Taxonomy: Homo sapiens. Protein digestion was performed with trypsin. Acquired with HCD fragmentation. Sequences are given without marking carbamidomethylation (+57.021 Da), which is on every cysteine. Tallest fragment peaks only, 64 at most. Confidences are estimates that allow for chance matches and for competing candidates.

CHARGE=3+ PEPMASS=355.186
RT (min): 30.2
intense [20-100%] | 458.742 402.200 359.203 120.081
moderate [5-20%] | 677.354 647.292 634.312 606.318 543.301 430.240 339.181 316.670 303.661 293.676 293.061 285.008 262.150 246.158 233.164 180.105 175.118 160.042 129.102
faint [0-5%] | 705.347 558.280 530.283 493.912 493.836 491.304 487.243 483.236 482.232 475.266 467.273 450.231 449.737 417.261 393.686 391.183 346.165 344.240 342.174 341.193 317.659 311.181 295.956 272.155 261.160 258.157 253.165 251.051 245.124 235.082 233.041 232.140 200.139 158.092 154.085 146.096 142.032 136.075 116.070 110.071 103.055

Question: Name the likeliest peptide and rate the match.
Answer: FLRGCAPSR, confident

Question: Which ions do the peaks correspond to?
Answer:
m/z 175.118: y1
m/z 262.150: y2
m/z 359.203: y3
m/z 180.105: y3^2
m/z 430.240: y4
m/z 647.292: y6
m/z 402.200: y7^2
m/z 458.742: y8^2
m/z 261.160: b2
m/z 417.261: b3
m/z 634.312: b5
m/z 317.659: b5^2
m/z 705.347: b6
m/z 158.092: y1-17
m/z 245.124: y2-17
m/z 341.193: y3-18
m/z 342.174: y3-17
m/z 393.686: y7-17^2
m/z 449.737: y8-18^2
m/z 450.231: y8-17^2
m/z 233.164: a2
m/z 606.318: a5
m/z 677.354: a6
m/z 487.243: LRGC internal
m/z 120.081: imm. F